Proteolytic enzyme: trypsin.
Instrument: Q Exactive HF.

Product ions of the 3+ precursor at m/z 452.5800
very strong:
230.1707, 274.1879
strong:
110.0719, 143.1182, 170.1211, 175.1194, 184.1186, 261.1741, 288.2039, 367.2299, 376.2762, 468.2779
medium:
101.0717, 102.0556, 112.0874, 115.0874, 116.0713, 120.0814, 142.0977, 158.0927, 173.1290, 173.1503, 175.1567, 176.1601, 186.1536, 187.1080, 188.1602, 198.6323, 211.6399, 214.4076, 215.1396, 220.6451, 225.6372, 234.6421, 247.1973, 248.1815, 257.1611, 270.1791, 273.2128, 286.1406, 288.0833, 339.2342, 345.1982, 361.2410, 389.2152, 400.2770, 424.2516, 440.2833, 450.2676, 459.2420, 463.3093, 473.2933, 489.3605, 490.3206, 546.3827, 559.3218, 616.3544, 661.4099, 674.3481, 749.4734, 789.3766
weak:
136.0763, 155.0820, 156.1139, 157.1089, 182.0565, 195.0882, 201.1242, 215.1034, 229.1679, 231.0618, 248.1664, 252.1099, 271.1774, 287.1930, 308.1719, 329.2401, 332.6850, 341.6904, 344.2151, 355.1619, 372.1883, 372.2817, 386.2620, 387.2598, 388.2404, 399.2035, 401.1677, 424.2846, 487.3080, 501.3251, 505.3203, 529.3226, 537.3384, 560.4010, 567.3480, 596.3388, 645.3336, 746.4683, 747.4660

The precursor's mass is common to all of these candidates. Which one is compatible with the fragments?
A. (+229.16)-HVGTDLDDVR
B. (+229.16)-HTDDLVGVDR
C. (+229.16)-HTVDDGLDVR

C. b and y ions that find a matching peak: 5 for A, 6 for B and 13 for C.

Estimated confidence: very likely, 90%
Assignments: cleaved tag 230.1707; y2 274.1879; b1 367.2299; y1 175.1194; immonium H 110.0719; b1 2+ 184.1186; b2 468.2779; b2-H2O 450.2676; b2-H2O 2+ 225.6372; a1 339.2342; y5 559.3218; y1-NH3 158.0927; int. TV-CO 173.1290; y3 389.2152; y7 789.3766; b2 2+ 234.6421; int. VD-CO 187.1080; immonium R-NH3 112.0874; y2-NH3 257.1611; y6 674.3481; a2 440.2833; int. DDG 288.0833; int. DGL 286.1406; int. DD 231.0618; int. VD 215.1034; int. DDGL 401.1677; int. TV 201.1242; b4-H2O 2+ 332.6850; y3-NH3 372.1883; b4 2+ 341.6904; b3 567.3480; y1-H2O 157.1089; b5 2+ 399.2035